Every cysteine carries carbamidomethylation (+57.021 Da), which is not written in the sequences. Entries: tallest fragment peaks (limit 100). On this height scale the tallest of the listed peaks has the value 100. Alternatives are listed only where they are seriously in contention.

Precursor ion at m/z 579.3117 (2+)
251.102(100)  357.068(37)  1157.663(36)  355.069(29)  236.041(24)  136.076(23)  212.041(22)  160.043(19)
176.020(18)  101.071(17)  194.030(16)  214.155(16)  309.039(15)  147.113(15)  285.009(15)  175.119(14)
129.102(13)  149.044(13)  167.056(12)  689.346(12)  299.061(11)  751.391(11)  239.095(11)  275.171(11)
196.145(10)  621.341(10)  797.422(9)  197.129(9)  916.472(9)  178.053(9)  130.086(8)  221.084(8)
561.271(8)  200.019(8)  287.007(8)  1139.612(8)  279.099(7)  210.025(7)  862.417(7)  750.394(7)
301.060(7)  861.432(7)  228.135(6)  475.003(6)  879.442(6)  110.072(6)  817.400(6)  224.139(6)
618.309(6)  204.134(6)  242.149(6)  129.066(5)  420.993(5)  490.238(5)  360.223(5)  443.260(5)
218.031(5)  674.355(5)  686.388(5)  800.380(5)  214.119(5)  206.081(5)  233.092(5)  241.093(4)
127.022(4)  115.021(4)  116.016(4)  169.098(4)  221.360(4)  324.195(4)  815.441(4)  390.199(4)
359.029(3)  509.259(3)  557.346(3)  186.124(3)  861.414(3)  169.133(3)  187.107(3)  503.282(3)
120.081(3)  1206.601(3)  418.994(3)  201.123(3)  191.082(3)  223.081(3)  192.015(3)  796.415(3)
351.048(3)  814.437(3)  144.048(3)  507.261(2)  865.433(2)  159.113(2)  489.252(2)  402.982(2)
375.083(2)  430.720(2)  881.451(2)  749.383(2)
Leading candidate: QIVQADLDAGK (prob. 99%)
Molecular formula: C49H84N14O18
Theoretical neutral mass: 1156.6088 Da
Matched intensity: 19%
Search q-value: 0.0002
Peak assignments: a1 = 101.07, y1-H2O = 129.10, y1-NH3 = 130.09, y1 = 147.11, y2-H2O = 186.12, y2-NH3 = 187.11, y2 = 204.13, a2 = 214.16, b2-H2O = 224.14, b2 = 242.15, y3 = 275.17, b3-NH3 = 324.20, y4 = 390.20, y5 = 503.28, y6 = 618.31, y7 = 689.35, b7-NH3 = 751.39, y8-NH3 = 800.38, y8 = 817.40, b8-H2O = 865.43, y9 = 916.47

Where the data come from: Digestion was done with trypsin. Acquired on Orbitrap Fusion. Processing: isotope clusters collapsed and converted to charge 1; other peaks left as measured.